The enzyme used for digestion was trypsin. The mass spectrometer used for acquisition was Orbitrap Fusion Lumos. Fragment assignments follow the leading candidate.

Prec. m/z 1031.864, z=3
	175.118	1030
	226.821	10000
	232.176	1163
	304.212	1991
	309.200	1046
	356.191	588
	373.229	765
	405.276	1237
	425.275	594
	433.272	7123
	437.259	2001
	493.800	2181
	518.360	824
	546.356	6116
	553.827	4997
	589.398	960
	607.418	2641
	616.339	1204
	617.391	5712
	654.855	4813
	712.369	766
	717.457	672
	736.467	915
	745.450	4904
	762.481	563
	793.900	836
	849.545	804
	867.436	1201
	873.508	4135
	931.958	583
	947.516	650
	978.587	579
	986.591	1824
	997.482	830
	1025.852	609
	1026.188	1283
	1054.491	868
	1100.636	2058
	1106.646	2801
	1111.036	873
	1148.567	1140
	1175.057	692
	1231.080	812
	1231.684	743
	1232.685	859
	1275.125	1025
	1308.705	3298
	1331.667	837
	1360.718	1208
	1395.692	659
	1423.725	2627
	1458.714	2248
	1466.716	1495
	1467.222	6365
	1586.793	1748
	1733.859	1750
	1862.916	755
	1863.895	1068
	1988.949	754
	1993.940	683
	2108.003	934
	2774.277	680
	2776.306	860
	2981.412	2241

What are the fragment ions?
y1 +R = 175.12; y2 +K(tmtpro) = 607.42; y2 2+ = 304.21; y3 +E = 736.47; y4 +I = 849.55; y4 2+ = 425.28; y5 +E = 978.59; y6 +Q = 1106.65; y6 2+ = 553.83; y8 +SD = 1308.71; y8 2+ = 654.86; y9 +D = 1423.73; y9 2+ = 712.37; y10 +Y = 1586.79; y10 2+ = 793.90; y11 +F = 1733.86; y11 2+ = 867.44; y12 +E = 1862.92; y12 2+ = 931.96; y13 +M = 1993.94; y13 2+ = 997.48; y14 +N = 2108.00; y14 2+ = 1054.49; y15 2+ +L = 1111.04; y16 2+ +Q = 1175.06; b1 +(tmtpro)-Q = 433.27; b2 +L = 546.36; b3 +A = 617.39; b4 +Q = 745.45; b5 +Q = 873.51; b6 +L = 986.59; b7 +N = 1100.64; b8 +M = 1231.68; b9 +E = 1360.72; a1 = 405.28; a2 = 518.36; a3 = 589.40; a4 = 717.46; p-H2O 3+ = 1025.85; p-NH3 3+ = 1026.19; int. QLN = 356.19; b8 isotope = 1232.69

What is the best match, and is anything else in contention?
1. (tmtpro)-QLAQQLNMEFYDSDQEIEK(tmtpro)R | secure